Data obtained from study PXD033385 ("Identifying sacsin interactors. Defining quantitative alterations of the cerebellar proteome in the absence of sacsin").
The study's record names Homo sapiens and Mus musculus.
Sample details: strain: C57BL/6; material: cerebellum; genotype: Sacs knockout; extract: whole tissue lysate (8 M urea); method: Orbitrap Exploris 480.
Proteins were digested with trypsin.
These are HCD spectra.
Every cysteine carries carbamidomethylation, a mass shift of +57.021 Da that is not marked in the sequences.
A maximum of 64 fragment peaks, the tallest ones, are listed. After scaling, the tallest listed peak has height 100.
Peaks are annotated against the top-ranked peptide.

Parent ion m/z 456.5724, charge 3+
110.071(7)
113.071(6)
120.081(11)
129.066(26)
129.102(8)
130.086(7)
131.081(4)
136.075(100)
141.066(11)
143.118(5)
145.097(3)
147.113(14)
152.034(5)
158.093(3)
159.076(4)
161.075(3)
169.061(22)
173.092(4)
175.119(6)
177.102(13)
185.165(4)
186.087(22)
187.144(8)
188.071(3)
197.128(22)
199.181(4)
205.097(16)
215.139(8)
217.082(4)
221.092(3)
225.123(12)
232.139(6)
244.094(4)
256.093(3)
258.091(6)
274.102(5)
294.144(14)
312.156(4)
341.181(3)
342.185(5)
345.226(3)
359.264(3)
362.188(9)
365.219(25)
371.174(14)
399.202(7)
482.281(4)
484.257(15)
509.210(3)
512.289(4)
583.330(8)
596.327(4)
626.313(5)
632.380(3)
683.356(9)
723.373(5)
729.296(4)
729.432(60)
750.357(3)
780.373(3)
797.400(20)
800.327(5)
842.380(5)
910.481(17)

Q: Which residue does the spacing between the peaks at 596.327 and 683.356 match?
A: The two peaks differ by 87.029; this matches serine (S), residue mass 87.032.

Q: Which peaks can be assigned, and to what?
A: 110.071 -> imm. H | 129.066 -> b2+ | 158.093 -> y1-NH3+ | 175.119 -> y1+ | 232.139 -> y2+ | 244.094 -> b3+ | 342.185 -> y6++ | 345.226 -> y3+ | 399.202 -> y7++ | 482.281 -> y4+ | 512.289 -> y9++ | 596.327 -> y5+ | 683.356 -> y6+ | 780.373 -> y7-NH3+ | 797.400 -> y7+ | 910.481 -> y8+

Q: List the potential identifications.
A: AGDTILNSNHIGR, 99%

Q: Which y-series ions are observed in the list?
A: y1, y2, y3, y4, y5, y6, y7, y8 and y9.

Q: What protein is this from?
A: Large ribosomal subunit protein uL2m (MRPL2, Q5T653, Homo sapiens), residues 159 to 171; the same sequence is also encoded elsewhere (other genes: 1).